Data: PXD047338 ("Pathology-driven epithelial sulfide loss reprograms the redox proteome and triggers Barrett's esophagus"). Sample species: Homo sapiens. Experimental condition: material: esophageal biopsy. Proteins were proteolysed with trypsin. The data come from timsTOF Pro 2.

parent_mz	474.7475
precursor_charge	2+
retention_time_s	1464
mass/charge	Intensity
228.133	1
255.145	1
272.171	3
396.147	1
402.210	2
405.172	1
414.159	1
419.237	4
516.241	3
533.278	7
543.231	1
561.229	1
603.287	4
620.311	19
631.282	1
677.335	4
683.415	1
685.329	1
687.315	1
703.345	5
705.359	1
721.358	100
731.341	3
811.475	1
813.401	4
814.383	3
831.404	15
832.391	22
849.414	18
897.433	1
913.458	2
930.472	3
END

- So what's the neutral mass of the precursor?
  Applying (m/z − 1.00728) × 2 yields 947.480 Da.

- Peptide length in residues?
  The peptide has 8 residues.

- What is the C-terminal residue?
  It is arginine (R).

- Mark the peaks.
  228.133 [b2], 255.145 [y2-NH3], 272.171 [y2], 402.210 [y3-NH3], 419.237 [y3], 533.278 [y4], 603.287 [y5-NH3], 620.311 [y5], 703.345 [y6-H2O], 721.358 [y6], 831.404 [y7-H2O], 832.391 [y7-NH3], 849.414 [y7]

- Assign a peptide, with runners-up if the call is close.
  {"VQTSNFPR": "confident, 99%"}

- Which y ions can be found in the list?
  y2, y3, y4, y5, y6 and y7.

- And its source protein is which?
  Guanylate-binding protein 6 (GBP6, Q6ZN66), residues 214 to 221.

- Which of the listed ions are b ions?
  b2.

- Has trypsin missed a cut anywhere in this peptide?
  None.